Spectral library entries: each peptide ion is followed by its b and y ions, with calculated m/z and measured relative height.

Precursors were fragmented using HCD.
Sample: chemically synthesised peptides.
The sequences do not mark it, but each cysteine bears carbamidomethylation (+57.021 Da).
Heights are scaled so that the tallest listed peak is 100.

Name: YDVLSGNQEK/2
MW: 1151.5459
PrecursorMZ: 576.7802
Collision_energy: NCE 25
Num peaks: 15
147.113 5 y1
276.155 2 y2
279.098 67 b2
378.166 58 b3
388.201 1 y7++
404.214 2 y3
437.735 6 y8++
491.250 7 b4
518.257 3 y4
575.278 32 y5
578.282 5 b5
662.310 100 y6
775.394 69 y7
874.463 33 y8
989.490 11 y9

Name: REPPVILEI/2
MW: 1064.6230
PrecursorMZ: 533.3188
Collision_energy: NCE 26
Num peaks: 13
132.102 11 y1
261.145 11 y2
286.151 2 b2
346.708 16 b6++
374.229 6 y3
403.250 26 b7++
467.771 9 b8++
487.313 2 y4
579.325 33 b5
692.409 100 b6
780.487 1 y7
805.493 57 b7
934.536 22 b8

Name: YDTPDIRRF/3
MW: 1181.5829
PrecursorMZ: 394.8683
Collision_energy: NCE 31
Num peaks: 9
166.086 1 y1
279.098 12 b2
296.190 100 y4++
322.187 2 y2
353.703 6 y5++
380.145 2 b3
402.230 26 y6++
452.754 71 y7++
510.267 61 y8++

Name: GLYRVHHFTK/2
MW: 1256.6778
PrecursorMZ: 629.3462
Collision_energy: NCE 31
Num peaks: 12
147.113 19 y1
248.160 43 y2
395.229 52 y3
432.235 84 b7++
490.277 18 b4
505.770 59 b8++
532.288 30 y4
556.293 45 b9++
669.347 7 y5
726.405 100 b6
863.464 63 b7
1010.532 30 b8